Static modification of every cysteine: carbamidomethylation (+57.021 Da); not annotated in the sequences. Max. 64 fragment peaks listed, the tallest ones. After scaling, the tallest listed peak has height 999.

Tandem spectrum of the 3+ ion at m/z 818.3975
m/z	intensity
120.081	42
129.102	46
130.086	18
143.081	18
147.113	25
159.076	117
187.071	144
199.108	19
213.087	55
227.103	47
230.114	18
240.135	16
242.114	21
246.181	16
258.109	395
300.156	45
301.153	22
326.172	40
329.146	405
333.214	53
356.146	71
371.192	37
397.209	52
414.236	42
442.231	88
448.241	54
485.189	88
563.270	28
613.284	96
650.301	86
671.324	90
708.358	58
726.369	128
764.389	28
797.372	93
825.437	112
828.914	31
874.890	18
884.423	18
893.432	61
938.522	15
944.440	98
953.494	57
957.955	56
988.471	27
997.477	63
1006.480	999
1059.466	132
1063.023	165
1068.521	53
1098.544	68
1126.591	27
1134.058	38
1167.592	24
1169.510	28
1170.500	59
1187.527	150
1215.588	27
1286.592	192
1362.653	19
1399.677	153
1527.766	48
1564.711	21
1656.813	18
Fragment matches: 120.081 -> imm(F), 129.102 -> y1-H2O, 130.086 -> y1-NH3, 143.081 -> int. AA, 147.113 -> y1, 159.076 -> a2, 187.071 -> b2, 199.108 -> int. PE-CO, 227.103 -> int. PE, 230.114 -> a3, 246.181 -> y2, 258.109 -> b3, 301.153 -> a4, 329.146 -> b4, 333.214 -> y3, 356.146 -> int. PEE, 414.236 -> a5, 442.231 -> b5, 448.241 -> y4, 485.189 -> int. PEEE, 563.270 -> y5, 613.284 -> int. PEEEK, 650.301 -> y6, 726.369 -> int. PEEEKL, 764.389 -> y13++, 797.372 -> b8, 828.914 -> b15++, 884.423 -> y15-H2O++, 893.432 -> y15++, 944.440 -> y8, 957.955 -> y16++, 997.477 -> y17-H2O++, 1006.480 -> y17++, 1059.466 -> y9, 1063.023 -> y18++, 1098.544 -> y19++, 1134.058 -> y20++, 1167.592 -> b11, 1169.510 -> y10-H2O, 1170.500 -> y10-NH3, 1187.527 -> y10, 1286.592 -> y11, 1399.677 -> y12, 1527.766 -> y13, 1656.813 -> b15
Peptide candidates:
  DAAALPEEEKLVQDFFSDDSVK, 0.99
Calculated mass: 2452.1646 Da
Mass error: +2.5 ppm
Intensity explained: 85%
Backbone bonds with an ion: 20 of 21
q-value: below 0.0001
Taxon: Pisum sativum

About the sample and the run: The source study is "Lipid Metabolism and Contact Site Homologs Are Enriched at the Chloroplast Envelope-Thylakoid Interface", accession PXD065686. The sample was obtained from Lathyrus oleraceus. Experimental condition: material: chloroplast membrane fraction; extract: sucrose gradient membrane fraction, in-gel tryptic digest. For digestion, trypsin was used. Instrument = Orbitrap Eclipse.